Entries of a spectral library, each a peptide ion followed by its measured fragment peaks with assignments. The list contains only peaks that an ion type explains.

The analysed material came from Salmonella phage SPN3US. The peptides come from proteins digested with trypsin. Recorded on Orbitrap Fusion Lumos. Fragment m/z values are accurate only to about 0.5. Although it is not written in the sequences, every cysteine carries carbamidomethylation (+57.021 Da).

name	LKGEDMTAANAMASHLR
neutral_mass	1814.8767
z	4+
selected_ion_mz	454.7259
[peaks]
104.12 | 28 [imm. M]
110.09 | 9 [imm. H]
158.14 | 25 [y_1-NH3]
175.08 | 28 [y_1]
242.24 | 9 [b_2]
281.27 | 7 [b_3-H2O]
288.24 | 19 [y_2]
425.33 | 20 [y_3]
485.97 | 25 [y_9++]
512.28 | 58 [y_4]
513.21 | 12 [y_4 isotope]
521.46 | 16 [y_10++]
543.29 | 32 [b_5]
544.20 | 9 [b_5 isotope]
572.05 | 8 [y_11++]
583.37 | 100 [y_5]
584.34 | 28 [y_5 isotope]
674.43 | 20 [b_6]
714.37 | 65 [y_6]
715.33 | 24 [y_6 isotope]
785.50 | 36 [y_7]
786.50 | 13 [y_7 isotope]
899.56 | 16 [y_8]
900.52 | 7 [y_8 isotope]
970.52 | 12 [y_9]
Assignment confidence: confident